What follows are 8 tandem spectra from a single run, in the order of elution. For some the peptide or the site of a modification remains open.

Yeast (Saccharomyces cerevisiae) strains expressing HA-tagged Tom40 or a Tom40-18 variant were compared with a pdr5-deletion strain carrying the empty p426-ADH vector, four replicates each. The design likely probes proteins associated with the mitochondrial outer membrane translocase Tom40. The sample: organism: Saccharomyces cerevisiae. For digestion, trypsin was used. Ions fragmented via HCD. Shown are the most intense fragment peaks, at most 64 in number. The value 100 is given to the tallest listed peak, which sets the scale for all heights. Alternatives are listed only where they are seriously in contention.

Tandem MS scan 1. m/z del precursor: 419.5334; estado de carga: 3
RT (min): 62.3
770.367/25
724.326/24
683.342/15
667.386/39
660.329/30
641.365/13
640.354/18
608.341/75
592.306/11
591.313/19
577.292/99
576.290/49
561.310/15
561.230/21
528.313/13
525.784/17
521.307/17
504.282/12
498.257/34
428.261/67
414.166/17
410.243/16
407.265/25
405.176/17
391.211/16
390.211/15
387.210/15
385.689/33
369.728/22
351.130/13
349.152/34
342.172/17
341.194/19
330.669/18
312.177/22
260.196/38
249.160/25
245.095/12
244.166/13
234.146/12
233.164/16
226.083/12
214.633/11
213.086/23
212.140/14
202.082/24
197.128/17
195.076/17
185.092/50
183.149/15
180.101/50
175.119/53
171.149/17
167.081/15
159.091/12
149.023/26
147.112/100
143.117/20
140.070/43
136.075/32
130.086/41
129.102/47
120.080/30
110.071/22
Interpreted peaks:
m/z 175.119: y1 +R
m/z 312.177: y2 +H
m/z 498.257: y3 +W
m/z 683.342: y5 +GQ
m/z 342.172: y5^2+
m/z 770.367: y6 +S
m/z 385.689: y6^2+
m/z 226.083: b2-H2O
m/z 110.071: imm H
m/z 159.091: imm W
Top hit: ENELSGQWHR picked at isotope +1
Est. probability: 75%
Could also be: something else 25%
Neutral mass: 1255.578 Da (M+1 peak)

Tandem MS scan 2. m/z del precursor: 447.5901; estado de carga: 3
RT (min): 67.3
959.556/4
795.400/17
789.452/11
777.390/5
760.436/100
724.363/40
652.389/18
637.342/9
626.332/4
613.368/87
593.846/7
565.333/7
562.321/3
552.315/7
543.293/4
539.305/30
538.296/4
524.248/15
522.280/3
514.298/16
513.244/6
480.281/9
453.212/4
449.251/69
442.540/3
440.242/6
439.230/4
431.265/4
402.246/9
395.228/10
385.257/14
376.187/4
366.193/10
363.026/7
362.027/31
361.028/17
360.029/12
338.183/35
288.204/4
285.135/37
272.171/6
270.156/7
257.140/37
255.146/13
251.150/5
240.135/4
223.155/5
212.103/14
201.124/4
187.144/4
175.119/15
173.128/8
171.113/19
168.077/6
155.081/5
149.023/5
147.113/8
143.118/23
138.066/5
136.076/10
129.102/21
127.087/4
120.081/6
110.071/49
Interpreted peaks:
m/z 175.119: y1 +R
m/z 288.204: y2 +I
m/z 402.246: y3 +N
m/z 539.305: y4 +H
m/z 270.156: y4^2+
m/z 652.389: y5 +I
m/z 789.452: y6 +H
m/z 395.228: y6^2+
m/z 959.556: y8 +GL
m/z 480.281: y8^2+
m/z 565.333: y10^2+ +GI
m/z 593.846: y11^2+ +G
m/z 155.081: b2 +T[Dehydrated]A
m/z 212.103: b3 +G
m/z 439.230: b6 +GIG
m/z 552.315: b7 +L
m/z 522.280: y4-NH3
m/z 127.087: a2
m/z 110.071: imm H
Top hit: T[Dehydrated]AGGIGLHIHNIR
Est. probability: 90%
Theoretical neutral mass: 1339.7473 Da
Precursor mass error: +0.9 ppm
Neutral mass: 1339.748 Da
Order taken from the database: T1-A2, G4-I5

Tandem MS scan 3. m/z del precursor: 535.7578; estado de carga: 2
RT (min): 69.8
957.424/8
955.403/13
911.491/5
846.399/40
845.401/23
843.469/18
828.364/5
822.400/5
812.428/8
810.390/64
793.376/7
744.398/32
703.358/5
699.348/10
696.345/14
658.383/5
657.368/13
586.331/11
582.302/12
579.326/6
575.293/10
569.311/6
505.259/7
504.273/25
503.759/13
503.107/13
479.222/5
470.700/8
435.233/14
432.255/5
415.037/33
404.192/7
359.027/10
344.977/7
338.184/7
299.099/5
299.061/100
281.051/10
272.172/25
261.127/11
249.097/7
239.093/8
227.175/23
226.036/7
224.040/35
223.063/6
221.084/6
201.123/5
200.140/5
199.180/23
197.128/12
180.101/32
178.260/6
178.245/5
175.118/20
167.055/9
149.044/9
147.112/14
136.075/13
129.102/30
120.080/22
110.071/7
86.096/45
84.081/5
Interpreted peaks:
m/z 175.118: y1 +R
m/z 272.172: y2 +P
m/z 435.233: y3 +Y
m/z 582.302: y4 +F
m/z 696.345: y5 +N
m/z 810.390: y6 +N
m/z 957.424: y7 +M[Oxidation]
m/z 261.127: b2 +LM[Oxidation]
m/z 470.700: y7-NH3^2+
m/z 197.128: b2-CH4SO
m/z 503.759: prec-CH4SO^2+
m/z 86.096: imm L/I
m/z 120.080: imm F
m/z 136.075: imm Y
Top hit: LM[Oxidation]NNFYPR
Est. probability: 99%
Theoretical neutral mass: 1069.5015 Da
Precursor mass error: -0.4 ppm
Neutral mass: 1069.501 Da
Order taken from the database: none

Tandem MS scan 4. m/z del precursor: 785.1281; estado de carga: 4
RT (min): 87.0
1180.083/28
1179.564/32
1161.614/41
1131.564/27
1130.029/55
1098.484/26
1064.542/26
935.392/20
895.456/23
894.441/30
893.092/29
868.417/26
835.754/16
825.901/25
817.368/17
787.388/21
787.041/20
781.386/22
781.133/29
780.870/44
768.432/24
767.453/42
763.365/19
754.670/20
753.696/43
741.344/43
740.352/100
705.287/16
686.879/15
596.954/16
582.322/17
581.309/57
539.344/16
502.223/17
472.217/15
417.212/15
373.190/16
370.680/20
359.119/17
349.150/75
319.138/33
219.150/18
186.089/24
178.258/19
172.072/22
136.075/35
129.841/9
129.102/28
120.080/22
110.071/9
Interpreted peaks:
m/z 740.352: y6
m/z 370.680: y6^2+
m/z 1161.614: y10
m/z 581.309: y10^2+
m/z 825.901: y13^2+ +YYY
m/z 894.441: y14^2+ +H
m/z 1130.029: y18^2+
m/z 753.696: y18^3+
m/z 1179.564: y19^2+ +V
m/z 835.754: y20^3+ +F
m/z 186.089: b2 +QG
m/z 349.150: b3 +Y
m/z 129.102: y1-H2O
m/z 502.223: b5-NH3
m/z 817.368: b14-NH3^2+
m/z 780.870: prec-NH3^4+
m/z 172.072: int(GN)
m/z 319.138: int(GNF)
m/z 359.119: int(N[+0.9840]NE)
m/z 110.071: imm H
m/z 120.080: imm F
m/z 136.075: imm Y
Top hit: QGYLGNFVN[+0.9840]NEIHYYYPPVKPQGC[+71.0371]HK
Est. probability: 45%
Could also be: QGYLGNFVNN[+0.9840]EIHYYYPPVKPQGC[+71.0371]HK 40%; something else 15%
Too few site-determining ions to place the modification firmly.
Neutral mass: 3136.483 Da

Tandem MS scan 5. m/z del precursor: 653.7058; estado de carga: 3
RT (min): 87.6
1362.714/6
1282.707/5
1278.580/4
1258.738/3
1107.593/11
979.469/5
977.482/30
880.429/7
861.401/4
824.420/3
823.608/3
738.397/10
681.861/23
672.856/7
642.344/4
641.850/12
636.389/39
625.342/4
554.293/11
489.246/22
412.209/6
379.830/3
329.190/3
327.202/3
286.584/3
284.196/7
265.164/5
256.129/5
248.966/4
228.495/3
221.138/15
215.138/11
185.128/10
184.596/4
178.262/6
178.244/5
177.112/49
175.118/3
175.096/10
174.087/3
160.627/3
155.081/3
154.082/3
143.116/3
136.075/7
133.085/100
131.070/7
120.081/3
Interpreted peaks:
m/z 175.118: y1 +R
m/z 1107.593: y9
m/z 554.293: y9^2+
m/z 1362.714: y12 +PGT
m/z 681.861: y12^2+
m/z 738.397: y13^2+ +L
m/z 185.128: b2 +AI
m/z 284.196: b3 +V
m/z 672.856: y12-H2O^2+
Top hit: AIVVTLPGTPQTEHLINR
Est. probability: 80%
Could also be: something else 20%
Neutral mass: 1958.096 Da

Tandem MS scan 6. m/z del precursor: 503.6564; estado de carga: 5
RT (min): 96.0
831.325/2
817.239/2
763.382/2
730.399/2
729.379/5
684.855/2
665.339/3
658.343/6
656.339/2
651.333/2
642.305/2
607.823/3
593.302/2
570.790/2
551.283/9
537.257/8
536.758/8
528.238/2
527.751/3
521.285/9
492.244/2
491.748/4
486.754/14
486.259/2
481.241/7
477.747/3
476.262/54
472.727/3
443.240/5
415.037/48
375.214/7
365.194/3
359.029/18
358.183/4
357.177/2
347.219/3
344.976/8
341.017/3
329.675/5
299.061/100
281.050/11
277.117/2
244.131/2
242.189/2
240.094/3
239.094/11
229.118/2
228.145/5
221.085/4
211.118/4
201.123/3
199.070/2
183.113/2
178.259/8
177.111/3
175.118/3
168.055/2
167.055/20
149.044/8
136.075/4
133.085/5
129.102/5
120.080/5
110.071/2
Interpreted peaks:
m/z 175.118: y1 +R
m/z 521.285: y5
m/z 658.343: y6 +H
m/z 329.675: y6^2+
m/z 729.379: y7 +A
m/z 365.194: y7^2+
m/z 443.240: y9^2+ +GV
m/z 486.754: y10^2+ +S
m/z 242.189: b2 +LK
m/z 763.382: b7
m/z 527.751: b9^2+ +YQ
m/z 665.339: b18^3+
m/z 228.145: y2-H2O
m/z 477.747: y10-H2O^2+
m/z 551.283: y11-H2O^2+
m/z 607.823: y12-H2O^2+
m/z 110.071: imm H
m/z 120.080: imm F
m/z 136.075: imm Y
Top hit: LKDN[Ammonia-loss]HATYQLDLFSGVAHGFAAR
Est. probability: 35%
Could also be: something else 65%
Neutral mass: 2513.246 Da

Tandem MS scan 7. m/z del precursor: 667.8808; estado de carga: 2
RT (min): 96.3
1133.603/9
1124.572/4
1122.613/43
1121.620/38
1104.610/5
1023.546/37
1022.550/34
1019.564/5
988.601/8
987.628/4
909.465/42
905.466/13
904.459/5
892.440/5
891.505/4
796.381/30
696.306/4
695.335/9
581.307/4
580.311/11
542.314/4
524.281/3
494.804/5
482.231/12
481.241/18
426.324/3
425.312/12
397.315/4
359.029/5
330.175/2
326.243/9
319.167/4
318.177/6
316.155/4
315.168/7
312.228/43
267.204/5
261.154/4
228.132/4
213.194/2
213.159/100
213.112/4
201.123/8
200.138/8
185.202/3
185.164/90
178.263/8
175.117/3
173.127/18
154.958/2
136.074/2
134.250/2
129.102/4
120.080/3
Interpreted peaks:
m/z 261.154: y2 +NK
m/z 318.177: y3 +G
m/z 481.241: y4 +Y
m/z 580.311: y5 +V
m/z 695.335: y6 +D
m/z 796.381: y7 +T
m/z 909.465: y8 +L
m/z 1022.550: y9 +I
m/z 1121.620: y10 +V
m/z 213.159: b2 +VI
m/z 312.228: b3 +V
m/z 425.312: b4 +I
m/z 129.102: y1-H2O
m/z 892.440: y8-NH3
m/z 185.164: a2
m/z 397.315: a4
m/z 326.243: int(IVI)
m/z 136.074: imm Y
m/z 1023.546: y9 iso1
Top hit: VIVILTDVYGNK picked at isotope +1
Est. probability: 45%
Could also be: something else 55%
Neutral mass: 1333.747 Da (M+1 peak)

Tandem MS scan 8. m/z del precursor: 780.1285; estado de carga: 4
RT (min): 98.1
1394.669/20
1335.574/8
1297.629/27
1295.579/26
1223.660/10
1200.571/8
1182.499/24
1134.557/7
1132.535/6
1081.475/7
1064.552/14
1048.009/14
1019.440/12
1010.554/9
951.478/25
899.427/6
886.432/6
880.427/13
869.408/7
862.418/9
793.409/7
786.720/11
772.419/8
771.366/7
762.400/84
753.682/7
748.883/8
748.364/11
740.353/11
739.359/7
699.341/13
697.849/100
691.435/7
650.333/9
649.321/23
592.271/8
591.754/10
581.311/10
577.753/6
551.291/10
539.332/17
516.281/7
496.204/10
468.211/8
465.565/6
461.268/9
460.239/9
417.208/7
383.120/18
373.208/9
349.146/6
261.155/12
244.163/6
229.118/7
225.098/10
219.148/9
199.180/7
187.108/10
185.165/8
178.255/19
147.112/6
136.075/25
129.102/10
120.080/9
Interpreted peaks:
m/z 147.112: y1 +K
m/z 261.155: y2 +N
m/z 461.268: y4 +SI
m/z 1200.571: y11
m/z 1297.629: y12 +P
m/z 649.321: y12^2+
m/z 697.849: y13^2+ +P
m/z 465.565: y13^3+
m/z 748.364: y14^2+ +T
m/z 1019.440: b8
m/z 1182.499: b9 +Y
m/z 591.754: b9^2+
m/z 1295.579: b10 +L
m/z 1394.669: b11 +V
m/z 862.418: b14^2+ +IDT
m/z 129.102: y1-H2O
m/z 592.271: y11-NH3^2+
m/z 739.359: y14-H2O^2+
m/z 187.108: a2
m/z 229.118: int(LD)
m/z 136.075: imm Y
Top hit: DVDW[Dioxidation]DKLDYLVIDTPPGTSDEHISINK
Est. probability: 35%
Could also be: something else 65%
Neutral mass: 3116.485 Da